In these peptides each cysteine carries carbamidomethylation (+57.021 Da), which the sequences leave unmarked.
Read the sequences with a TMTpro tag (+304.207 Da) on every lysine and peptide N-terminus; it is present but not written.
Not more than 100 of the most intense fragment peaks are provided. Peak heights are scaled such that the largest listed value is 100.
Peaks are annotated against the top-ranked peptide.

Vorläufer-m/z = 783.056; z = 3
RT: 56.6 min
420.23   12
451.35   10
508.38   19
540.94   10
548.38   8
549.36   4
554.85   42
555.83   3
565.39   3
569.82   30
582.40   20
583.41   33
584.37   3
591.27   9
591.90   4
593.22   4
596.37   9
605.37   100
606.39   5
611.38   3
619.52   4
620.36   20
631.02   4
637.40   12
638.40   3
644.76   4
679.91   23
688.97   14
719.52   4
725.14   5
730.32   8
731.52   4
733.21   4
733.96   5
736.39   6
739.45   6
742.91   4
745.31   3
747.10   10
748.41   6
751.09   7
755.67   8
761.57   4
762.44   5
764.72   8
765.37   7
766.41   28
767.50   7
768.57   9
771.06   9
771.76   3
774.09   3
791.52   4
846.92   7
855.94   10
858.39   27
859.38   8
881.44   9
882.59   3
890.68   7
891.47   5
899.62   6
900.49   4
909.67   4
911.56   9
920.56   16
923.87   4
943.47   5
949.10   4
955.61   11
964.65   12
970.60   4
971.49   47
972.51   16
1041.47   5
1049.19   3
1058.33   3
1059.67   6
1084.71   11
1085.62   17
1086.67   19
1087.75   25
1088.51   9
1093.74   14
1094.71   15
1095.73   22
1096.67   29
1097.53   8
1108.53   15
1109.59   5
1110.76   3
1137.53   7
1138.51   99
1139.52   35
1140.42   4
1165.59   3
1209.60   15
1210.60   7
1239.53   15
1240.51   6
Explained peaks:
m/z 451.35: y(1) +K
m/z 508.38: y(2) +G
m/z 637.40: y(3) +E
m/z 766.41: y(4) +E
m/z 881.44: y(5) +D
m/z 1041.47: y(6) +C
m/z 1138.51: y(7) +P
m/z 569.82: y(7) 2+
m/z 1239.53: y(8) +T
m/z 688.97: y(9) 2+ +H
m/z 745.31: y(10) 2+ +I
m/z 964.65: y(13) 2+ +YFQ
m/z 420.23: b(1) +D
m/z 583.41: b(2) +Y
m/z 730.32: b(3) +F
m/z 858.39: b(4) +Q
m/z 971.49: b(5) +I
m/z 1108.53: b(6) +H
m/z 554.85: b(6) 2+
m/z 1209.60: b(7) +T
m/z 605.37: b(7) 2+
m/z 733.96: b(9) 2+ +PC
m/z 855.94: b(11) 2+ +DE
m/z 920.56: b(12) 2+ +E
m/z 748.41: y(4)-H2O
m/z 679.91: y(9)-H2O 2+
m/z 955.61: y(13)-H2O 2+
m/z 596.37: b(7)-H2O 2+
m/z 911.56: b(12)-H2O 2+
m/z 620.36: y(8) 2+ or y(3)-NH3
m/z 584.37: b(2) iso1
m/z 638.40: y(3) iso1
m/z 731.52: b(3) iso1
m/z 767.50: y(4) iso1
m/z 859.38: b(4) iso1
m/z 882.59: y(5) iso1
m/z 972.51: b(5) iso1
m/z 1109.59: b(6) iso1
m/z 1139.52: y(7) iso1
m/z 1210.60: b(7) iso1
m/z 1240.51: y(8) iso1
Putative peptide: DYFQIHTPCDEEGK
Probability: 0.99
Other candidates: none found
Mods: only the fixed ones | Molecular formula: C91[13C]14H157N21[15N]4O33S | Calculated mass: 2346.1447 Da | Explained intensity: 63% | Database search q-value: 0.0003 | From protein: Endosome/lysosome-associated apoptosis and autophagy regulator family member 2 (ELAPOR2, A8MWY0) | Precursor neutral mass: 2346.146 Da | Residues whose order the peaks leave open: none

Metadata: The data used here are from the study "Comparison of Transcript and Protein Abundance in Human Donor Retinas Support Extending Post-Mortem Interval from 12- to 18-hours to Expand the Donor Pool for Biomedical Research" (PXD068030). The biological source of the sample is Homo sapiens. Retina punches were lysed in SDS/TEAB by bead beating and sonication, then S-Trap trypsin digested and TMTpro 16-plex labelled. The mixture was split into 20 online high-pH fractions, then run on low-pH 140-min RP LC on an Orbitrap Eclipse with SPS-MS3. Recorded for this sample: material: retina (macular punch inferior to fovea); mixed in multiplex: post-mortem interval 12 h and 18 h, 7 donors; fraction: high pH fraction 23% acetonitrile. The protease here was trypsin. Acquisition: CID on Orbitrap Eclipse. Fragments were measured at unit resolution, so match them within 0.5 m/z.